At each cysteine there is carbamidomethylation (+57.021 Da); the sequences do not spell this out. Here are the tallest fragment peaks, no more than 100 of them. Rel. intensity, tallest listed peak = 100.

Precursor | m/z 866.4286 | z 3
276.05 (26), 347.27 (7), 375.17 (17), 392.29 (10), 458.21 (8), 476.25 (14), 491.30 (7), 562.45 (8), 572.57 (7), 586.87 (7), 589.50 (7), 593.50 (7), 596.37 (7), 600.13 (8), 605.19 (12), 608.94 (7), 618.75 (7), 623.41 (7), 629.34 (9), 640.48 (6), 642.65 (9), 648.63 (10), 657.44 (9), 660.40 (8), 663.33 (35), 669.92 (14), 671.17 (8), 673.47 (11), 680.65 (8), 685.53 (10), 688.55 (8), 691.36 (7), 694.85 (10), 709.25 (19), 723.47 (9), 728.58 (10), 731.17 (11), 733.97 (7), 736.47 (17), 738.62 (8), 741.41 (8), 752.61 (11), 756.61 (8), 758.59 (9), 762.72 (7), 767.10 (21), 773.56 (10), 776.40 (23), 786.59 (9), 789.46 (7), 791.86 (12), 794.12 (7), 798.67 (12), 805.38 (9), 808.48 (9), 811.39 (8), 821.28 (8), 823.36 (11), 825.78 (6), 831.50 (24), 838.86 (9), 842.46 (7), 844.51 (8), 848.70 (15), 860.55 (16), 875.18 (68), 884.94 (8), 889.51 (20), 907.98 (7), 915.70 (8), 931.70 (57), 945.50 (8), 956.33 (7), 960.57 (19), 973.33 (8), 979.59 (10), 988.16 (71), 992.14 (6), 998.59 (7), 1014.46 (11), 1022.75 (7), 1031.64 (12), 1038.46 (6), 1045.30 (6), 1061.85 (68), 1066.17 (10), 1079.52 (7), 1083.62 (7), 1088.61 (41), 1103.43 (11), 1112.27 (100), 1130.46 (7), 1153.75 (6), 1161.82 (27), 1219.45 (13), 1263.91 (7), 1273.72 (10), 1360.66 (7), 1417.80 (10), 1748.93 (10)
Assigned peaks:
m/z 392.29: y(3) +GCR
m/z 491.30: y(4) +V
m/z 663.33: y(6) +TA
m/z 776.40: y(7) +I
m/z 889.51: y(8) +L
m/z 960.57: y(9) +A
m/z 1031.64: y(10) +A
m/z 1088.61: y(11) +G
m/z 608.94: y(12)++ +K
m/z 1273.72: y(13) +G
m/z 1360.66: y(14) +S
m/z 1417.80: y(15) +G
m/z 709.25: y(15)++
m/z 767.10: y(16)++ +D
m/z 1748.93: y(18) +SE
m/z 875.18: y(18)++
m/z 931.70: y(19)++ +L
m/z 988.16: y(20)++ +L
m/z 1061.85: y(21)++ +F
m/z 1112.27: y(22)++ +T
m/z 1161.82: y(23)++ +V
m/z 276.05: b(2) +CD
m/z 375.17: b(3) +V
m/z 476.25: b(4) +T
m/z 623.41: b(5) +F
m/z 736.47: b(6) +L
m/z 691.36: b(13)++
m/z 458.21: b(4)-H2O
m/z 605.19: b(5)-H2O
m/z 347.27: a(3)
m/z 831.50: y(17)++ or b(7)-H2O
m/z 1219.45: y(24)++ or b(11)-H2O
m/z 860.55: precursor-H2O+++
Rank 1: CDVTFLLSEDGSGKGAALITAVGCR [99%]
PTMs: only the fixed ones
Chemical formula: C109H181N31O38S2
Explained intensity: 59%
Bond coverage: 19 of 24
Measured neutral mass: 2596.264 Da

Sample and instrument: Sample from Pogona vitticeps. Digestion was done with trypsin. For these measurements the instrument was Orbitrap Fusion Lumos. Low-resolution MS/MS; allow 0.5 m/z on fragment masses.